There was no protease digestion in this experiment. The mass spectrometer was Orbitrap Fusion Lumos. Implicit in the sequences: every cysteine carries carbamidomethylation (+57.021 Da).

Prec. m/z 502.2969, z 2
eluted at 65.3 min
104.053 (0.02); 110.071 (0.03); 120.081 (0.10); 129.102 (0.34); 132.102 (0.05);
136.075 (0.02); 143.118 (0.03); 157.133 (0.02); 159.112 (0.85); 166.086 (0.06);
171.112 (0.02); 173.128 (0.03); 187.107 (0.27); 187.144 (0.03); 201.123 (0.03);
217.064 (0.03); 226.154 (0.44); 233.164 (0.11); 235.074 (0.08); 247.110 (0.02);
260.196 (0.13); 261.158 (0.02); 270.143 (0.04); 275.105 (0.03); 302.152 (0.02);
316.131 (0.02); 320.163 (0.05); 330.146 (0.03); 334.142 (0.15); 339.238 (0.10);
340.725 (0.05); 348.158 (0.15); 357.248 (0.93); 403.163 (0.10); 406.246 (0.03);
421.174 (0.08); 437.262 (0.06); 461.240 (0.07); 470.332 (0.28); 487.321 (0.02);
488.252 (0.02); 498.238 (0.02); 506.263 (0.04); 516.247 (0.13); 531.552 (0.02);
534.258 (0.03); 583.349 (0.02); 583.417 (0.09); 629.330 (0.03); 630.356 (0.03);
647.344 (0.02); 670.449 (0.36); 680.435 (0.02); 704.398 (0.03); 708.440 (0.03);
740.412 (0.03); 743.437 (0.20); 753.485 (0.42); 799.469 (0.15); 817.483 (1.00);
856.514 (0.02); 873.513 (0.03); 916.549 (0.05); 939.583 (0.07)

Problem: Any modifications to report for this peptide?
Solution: Affirmative: oxidation on M3.

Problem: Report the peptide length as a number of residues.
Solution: Length: 9 residues.

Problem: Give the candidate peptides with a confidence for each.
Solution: SVM[Oxidation]SILPKI (0.99)

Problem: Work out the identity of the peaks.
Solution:
mz,ion
104.05,immonium M
132.10,y1
159.11,a2
173.13,int(SI-CO)
187.11,b2
201.12,int(SI)
217.06,int(M[Oxidation]S-H2O)
226.15,int(PK)
235.07,int(M[Oxidation]S)
247.11,int(VM[Oxidation])
260.20,y2
270.14,b3-CH4SO
316.13,b3-H2O
330.15,int(M[Oxidation]SI-H2O)
334.14,b3
339.24,y3-H2O
348.16,int(M[Oxidation]SI)
357.25,y3
403.16,b4-H2O
421.17,b4
461.24,int(M[Oxidation]SIL)
470.33,y4
506.26,a5
516.25,b5-H2O
534.26,b5
583.42,y5
629.33,b6-H2O
647.34,b6
670.45,y6
753.49,y7-CH4SO
799.47,y7-H2O
817.48,y7
916.55,y8